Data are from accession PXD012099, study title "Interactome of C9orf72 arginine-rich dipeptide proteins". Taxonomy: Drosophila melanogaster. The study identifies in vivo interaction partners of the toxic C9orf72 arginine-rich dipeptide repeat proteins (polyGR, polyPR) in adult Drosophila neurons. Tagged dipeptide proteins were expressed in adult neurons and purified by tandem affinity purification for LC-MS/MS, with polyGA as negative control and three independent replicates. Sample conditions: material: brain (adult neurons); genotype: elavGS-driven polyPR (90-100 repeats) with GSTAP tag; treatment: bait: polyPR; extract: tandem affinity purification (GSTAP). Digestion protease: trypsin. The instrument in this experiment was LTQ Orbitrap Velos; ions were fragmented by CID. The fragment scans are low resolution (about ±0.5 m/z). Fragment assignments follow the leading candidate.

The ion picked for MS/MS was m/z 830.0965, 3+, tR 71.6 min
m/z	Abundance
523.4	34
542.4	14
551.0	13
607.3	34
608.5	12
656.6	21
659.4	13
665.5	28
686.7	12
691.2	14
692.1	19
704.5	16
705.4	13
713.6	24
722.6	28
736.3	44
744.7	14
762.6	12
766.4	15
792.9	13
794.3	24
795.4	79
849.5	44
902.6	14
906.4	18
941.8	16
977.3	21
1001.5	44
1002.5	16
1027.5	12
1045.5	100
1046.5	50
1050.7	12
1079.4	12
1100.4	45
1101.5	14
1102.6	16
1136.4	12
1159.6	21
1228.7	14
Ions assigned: y6 = 607.3, y7 +E = 736.3, y8 +L = 849.5, y10 +PV = 1045.5, y10 2+ = 523.4, y11 +N = 1159.6, y14 2+ +VQT = 744.7, y15 2+ +V = 794.3, b6 = 659.4, b9 +DQV = 1001.5, b10 +V = 1100.4, b10 2+ = 551.0, b11 +Q = 1228.7, b12 2+ +T = 665.5, b13 2+ +N = 722.6, b17 2+ = 941.8, b19 2+ +AF = 1050.7, y17-H2O 2+ = 906.4, y10-H2O or y19-H2O 2+ = 1027.5, y6 13C = 608.5, b9 13C = 1002.5, y10 13C = 1046.5, b10 13C = 1101.5
Best match: [+57.0215]-SKGSLEDQVVQTNPVLEAFGNAK
Certainty: speculative, 25%
Lower-ranked matches: SKGSLE[+57.0215]DQVVQTNPVLEAFGNAK [speculative, 25%]; SKGSLED[+57.0215]QVVQTNPVLEAFGNAK [speculative, 10%]; SK[+57.0215]GSLEDQVVQTNPVLEAFGNAK [speculative, 5%]
These differ only in where the modification sits.
Precursor neutral mass: 2487.268 Da